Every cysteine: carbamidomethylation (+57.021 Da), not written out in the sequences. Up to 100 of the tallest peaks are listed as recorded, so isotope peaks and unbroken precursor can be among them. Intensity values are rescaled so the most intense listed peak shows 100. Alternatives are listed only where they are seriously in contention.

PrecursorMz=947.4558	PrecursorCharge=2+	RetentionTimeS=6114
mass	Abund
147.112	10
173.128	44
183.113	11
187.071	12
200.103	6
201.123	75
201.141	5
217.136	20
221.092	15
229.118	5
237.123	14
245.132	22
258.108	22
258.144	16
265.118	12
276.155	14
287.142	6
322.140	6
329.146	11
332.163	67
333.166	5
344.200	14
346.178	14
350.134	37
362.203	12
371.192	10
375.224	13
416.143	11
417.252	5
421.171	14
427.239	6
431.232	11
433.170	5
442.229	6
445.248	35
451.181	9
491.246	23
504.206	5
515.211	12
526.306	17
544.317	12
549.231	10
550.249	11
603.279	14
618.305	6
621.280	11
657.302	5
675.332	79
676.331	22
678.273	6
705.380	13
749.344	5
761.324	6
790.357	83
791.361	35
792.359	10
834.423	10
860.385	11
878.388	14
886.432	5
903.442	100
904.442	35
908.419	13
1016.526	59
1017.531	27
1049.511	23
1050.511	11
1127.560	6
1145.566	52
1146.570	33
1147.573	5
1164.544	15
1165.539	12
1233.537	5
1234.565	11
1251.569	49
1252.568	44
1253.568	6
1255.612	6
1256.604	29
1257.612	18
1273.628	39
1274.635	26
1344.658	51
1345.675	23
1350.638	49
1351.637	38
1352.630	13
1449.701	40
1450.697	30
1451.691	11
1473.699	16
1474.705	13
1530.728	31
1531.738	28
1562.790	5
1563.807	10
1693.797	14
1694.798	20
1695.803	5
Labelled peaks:
| m/z | ion |
|---|---|
| 147.11 | y1 |
| 276.16 | y2 |
| 375.22 | y3 |
| 618.31 | y5 |
| 675.33 | y6 |
| 790.36 | y7 |
| 903.44 | y8 |
| 1016.53 | y9 |
| 1145.57 | y10 |
| 1273.63 | y11 |
| 1344.66 | y12 |
| 1473.70 | y13 |
| 1530.73 | y14 |
| 1693.80 | y15 |
| 201.12 | b2 |
| 550.25 | b5 |
| 621.28 | b6 |
| 749.34 | b7 |
| 878.39 | b8 |
| 258.14 | y2-18 |
| 1127.56 | y10-18 |
| 1255.61 | y11-18 |
| 1256.60 | y11-17 |
| 183.11 | b2-18 |
| 346.18 | b3-18 |
| 603.28 | b6-18 |
| 860.39 | b8-18 |
| 173.13 | a2 |
| 187.07 | internal GE |
| 200.10 | internal AQ |
| 221.09 | internal YG |
| 229.12 | internal ID |
| 237.12 | internal TY-28 |
| 258.11 | internal QE |
| 265.12 | internal TY |
| 322.14 | internal TYG |
| 329.15 | internal EAQ |
| 350.13 | internal YGE |
| 371.19 | internal QEI |
| 416.14 | internal DGNE |
| 421.17 | internal YGEA |
| 442.23 | internal AQEI |
| 451.18 | internal TYGE |
| 676.33 | y6 isotope |
| 791.36 | y7 isotope |
| 792.36 | y7 2nd isotope |
| 904.44 | y8 isotope |
| 1017.53 | y9 isotope |
| 1146.57 | y10 isotope |
| 1147.57 | y10 2nd isotope |
| 1257.61 | y11-17 isotope |
| 1274.64 | y11 isotope |
| 1474.71 | y13 isotope |
| 1531.74 | y14 isotope |
| 1694.80 | y15 isotope |
| 1695.80 | y15 2nd isotope |
Proposed peptide: VTYGEAQEIIDGNEVEK, almost certain, 99%
Modifications: none
Elemental formula: C81H128N20O32
Calculated mass: 1892.9004 Da
Error: -1.7 ppm
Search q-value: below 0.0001
Protein: Ribonuclease R (vacB, Q6MQN7)
Protein's organism: Bdellovibrio bacteriovorus
Apparently also in the isolation window: TVMIVVSDSQETIENTK/2 at m/z 947.48, with b3 332.16, y3 362.20, b4 445.25, y4 491.25, b5 544.32, y6 705.38, y7 834.42, y9 1049.51, y10 1164.54, y11 1251.57, y12 1350.64, y13 1449.70, y14 1562.79

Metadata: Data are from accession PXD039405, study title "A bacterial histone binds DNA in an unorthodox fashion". Sample details: organism: Bdellovibrio bacteriovorus; material: cells; extract: whole cell extract; method: Q Exactive, HCD, 120 min gradient. Digestion protease: trypsin. Fragmentation used: HCD.